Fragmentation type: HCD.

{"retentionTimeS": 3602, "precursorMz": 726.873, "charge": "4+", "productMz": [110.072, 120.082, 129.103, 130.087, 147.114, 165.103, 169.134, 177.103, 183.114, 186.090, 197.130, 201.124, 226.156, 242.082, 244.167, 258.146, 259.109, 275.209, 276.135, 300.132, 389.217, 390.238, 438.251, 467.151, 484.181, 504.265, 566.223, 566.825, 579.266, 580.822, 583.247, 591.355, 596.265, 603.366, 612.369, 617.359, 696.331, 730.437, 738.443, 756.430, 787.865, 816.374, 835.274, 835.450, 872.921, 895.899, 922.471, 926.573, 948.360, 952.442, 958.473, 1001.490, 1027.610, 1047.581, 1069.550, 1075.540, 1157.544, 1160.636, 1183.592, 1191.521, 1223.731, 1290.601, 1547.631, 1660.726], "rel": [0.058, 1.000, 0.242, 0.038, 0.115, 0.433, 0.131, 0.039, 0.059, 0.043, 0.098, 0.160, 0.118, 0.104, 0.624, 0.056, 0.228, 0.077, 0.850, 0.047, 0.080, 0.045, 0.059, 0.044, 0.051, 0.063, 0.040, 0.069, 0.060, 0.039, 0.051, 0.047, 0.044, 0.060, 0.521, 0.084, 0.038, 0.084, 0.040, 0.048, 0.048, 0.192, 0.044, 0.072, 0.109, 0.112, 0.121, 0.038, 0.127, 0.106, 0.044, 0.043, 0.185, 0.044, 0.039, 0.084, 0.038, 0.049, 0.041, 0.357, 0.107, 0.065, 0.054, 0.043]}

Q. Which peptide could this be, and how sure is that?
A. TKDKPSVFSGLLGFEDNFSSMNLDKK [99%]

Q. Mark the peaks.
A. 120.08 F immonium, 129.10 y1-H2O, 130.09 y1-NH3, 147.11 y1, 258.15 int(SGL), 275.21 y2, 390.24 y3, 580.82 b11++, 617.36 y5, 756.43 b7, 787.87 y13++, 816.37 y14++, 872.92 y15++, 922.47 y8, 1001.49 y18++, 1069.55 y9, 1160.64 b11, 1183.59 y10

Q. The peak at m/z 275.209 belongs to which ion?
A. m/z 275.209 is due to y2, that is, the last 2 residues (KK), charge 1+.

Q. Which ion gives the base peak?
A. Assignment for m/z 120.082: F immonium, i.e. the immonium ion of phenylalanine.

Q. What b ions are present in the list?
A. b7 and b11.